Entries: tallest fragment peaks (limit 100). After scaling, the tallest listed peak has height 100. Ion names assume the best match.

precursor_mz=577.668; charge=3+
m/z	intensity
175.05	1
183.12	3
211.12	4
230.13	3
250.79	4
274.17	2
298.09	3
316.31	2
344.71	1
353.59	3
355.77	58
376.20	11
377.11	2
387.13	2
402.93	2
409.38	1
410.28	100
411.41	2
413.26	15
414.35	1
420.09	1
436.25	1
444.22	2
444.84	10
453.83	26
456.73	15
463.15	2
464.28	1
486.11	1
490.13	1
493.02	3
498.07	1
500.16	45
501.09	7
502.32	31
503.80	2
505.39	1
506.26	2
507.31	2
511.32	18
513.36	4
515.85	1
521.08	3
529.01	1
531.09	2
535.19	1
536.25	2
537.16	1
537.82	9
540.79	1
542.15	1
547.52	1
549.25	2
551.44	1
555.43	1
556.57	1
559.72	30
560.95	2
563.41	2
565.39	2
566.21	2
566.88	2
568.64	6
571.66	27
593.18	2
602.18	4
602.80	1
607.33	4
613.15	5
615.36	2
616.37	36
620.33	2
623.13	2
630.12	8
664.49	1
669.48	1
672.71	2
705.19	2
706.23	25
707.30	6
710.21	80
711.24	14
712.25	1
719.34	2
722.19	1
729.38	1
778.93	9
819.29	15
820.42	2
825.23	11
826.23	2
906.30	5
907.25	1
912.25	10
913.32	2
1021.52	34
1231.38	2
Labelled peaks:
500.16 → y4
710.21 → y6 +PI
355.77 → y6^2
825.23 → y7 +D
413.26 → y7^2
912.25 → y8 +S
456.73 → y8^2
513.36 → y9^2 +L
706.23 → b4
819.29 → b5 +L
410.28 → b5^2
906.30 → b6 +S
453.83 → b6^2
1021.52 → b7 +D
511.32 → b7^2
559.72 → b8^2 +P
1231.38 → b9 +I
616.37 → b9^2
778.93 → b12^2 +PEV
444.84 → b6-H2O^2
502.32 → b7-H2O^2
607.33 → b9-H2O^2
571.66 → p-H2O^3
501.09 → y4 13C
707.30 → b4 13C
711.24 → y6 13C
820.42 → b5 13C
826.23 → y7 13C
907.25 → b6 13C
913.32 → y8 13C
Best hit: (tmt)-LYSLLSDPIPEVR (near certain)
Molecular formula: C77[13C]4H132N17[15N]O23
Monoisotopic mass: 1729.9817 Da
Share of listed intensity explained: 81%
Bonds covered: 7 of 12
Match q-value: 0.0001
From protein: Regulatory-associated protein of mTOR (Rptor, Q8K4Q0)
Species: Mus musculus
Measured neutral mass: 1729.982 Da
Order not fixed by the main ion series: L1-L4, P10-V12

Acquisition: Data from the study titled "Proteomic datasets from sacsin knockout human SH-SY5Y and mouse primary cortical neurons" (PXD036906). The sample originates from Mus musculus. The peptides result from digestion with trypsin. These are CID spectra. Fragment masses are of low resolution, good to about 0.5 m/z.